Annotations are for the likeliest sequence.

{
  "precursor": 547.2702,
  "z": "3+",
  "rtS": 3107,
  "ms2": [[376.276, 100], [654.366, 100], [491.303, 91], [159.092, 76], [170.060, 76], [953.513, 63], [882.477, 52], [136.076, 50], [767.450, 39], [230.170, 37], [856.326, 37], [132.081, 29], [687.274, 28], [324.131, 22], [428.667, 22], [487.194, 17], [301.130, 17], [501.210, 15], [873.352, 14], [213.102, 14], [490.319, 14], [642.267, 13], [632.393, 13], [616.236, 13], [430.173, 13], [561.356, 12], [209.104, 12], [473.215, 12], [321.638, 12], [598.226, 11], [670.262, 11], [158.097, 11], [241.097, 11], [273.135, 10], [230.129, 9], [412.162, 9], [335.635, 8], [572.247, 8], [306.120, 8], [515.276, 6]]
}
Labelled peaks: y1 +K[TMT6plex] (376.276); y2 +D (491.303); y3 +Y (654.366); y4 +I (767.450); y5 +D (882.477); y6 +A (953.513); b7 (873.352); a2 (230.129); internal HA (209.104); internal YH-CO (273.135); internal YH (301.130); internal HAD (324.131); internal EYH-H2O (412.162); internal EYH (430.173); internal YHAD (487.194); internal AEYH (501.210); Y immonium (136.076); W immonium (159.092); tag ion (230.170)
Best match: WAEYHADIYDK[TMT6plex], probability 0.99
Mods: a TMT 6/10/11-plex tag on K11; Elemental formula: C74[13C]4H107N16[15N]O22; Precursor error: +0.4 ppm; Explained intensity: 67%; Backbone bonds with an ion: 6 of 10; Protein: 14 kDa phosphohistidine phosphatase (Phpt1, Q9DAK9); Protein's organism: Mus musculus; Measured neutral mass: 1638.789 Da; Stretches of unproven order: W1-H5

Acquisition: Organism: Mus musculus. Protease for the digest: trypsin. Instrument: Orbitrap Fusion Lumos, HCD.